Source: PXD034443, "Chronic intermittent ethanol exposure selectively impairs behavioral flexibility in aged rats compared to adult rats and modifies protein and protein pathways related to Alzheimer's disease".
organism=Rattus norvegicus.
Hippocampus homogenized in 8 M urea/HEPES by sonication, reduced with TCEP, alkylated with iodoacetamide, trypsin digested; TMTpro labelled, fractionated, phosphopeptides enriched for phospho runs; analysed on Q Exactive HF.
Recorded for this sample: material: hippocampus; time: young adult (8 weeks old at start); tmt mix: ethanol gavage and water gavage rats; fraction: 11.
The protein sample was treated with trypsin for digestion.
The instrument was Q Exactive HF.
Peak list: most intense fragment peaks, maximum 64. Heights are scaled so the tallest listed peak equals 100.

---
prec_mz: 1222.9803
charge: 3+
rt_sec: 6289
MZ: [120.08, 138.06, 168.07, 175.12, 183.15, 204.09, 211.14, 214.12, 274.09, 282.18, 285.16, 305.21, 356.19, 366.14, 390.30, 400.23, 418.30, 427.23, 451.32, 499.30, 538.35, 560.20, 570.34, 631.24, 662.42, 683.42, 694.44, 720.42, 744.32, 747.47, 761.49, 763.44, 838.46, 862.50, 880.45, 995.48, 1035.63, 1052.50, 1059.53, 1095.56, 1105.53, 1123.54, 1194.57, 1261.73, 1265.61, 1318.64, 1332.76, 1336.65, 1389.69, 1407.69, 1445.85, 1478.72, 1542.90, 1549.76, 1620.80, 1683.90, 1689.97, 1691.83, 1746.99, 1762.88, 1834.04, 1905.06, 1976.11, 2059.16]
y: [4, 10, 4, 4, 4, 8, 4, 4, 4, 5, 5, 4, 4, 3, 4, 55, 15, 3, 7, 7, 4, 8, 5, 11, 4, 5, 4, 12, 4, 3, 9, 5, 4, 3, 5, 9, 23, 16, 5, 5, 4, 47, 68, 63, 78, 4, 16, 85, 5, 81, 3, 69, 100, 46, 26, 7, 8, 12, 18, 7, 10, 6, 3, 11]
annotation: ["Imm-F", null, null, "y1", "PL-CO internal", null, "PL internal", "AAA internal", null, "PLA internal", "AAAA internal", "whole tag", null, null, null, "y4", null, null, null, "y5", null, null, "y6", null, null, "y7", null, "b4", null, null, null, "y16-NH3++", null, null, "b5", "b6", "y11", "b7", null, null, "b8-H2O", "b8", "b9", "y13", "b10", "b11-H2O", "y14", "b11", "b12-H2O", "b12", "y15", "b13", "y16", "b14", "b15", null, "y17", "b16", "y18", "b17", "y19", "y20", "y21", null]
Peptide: [+304.2071]-TNSIC[+57.0215]DGAAAAAAAAAAASGFPLAPEPAALLAVPGAR (prob. 99%)
Modifications: a TMTpro tag on the N-terminus and carbamidomethylation on C5 | Elemental formula: C154[13C]7H261N43[15N]2O50S | Error: +0.8 ppm | Protein match: F-box protein 41 (Fbxo41, A0A0G2K9A9) | Residues: 44-80 | Taxon: Rattus norvegicus | Precursor neutral mass: 3665.919 Da | Residues whose order the peaks leave open: T1-I4, P25-E26, P27-L30, P34-A36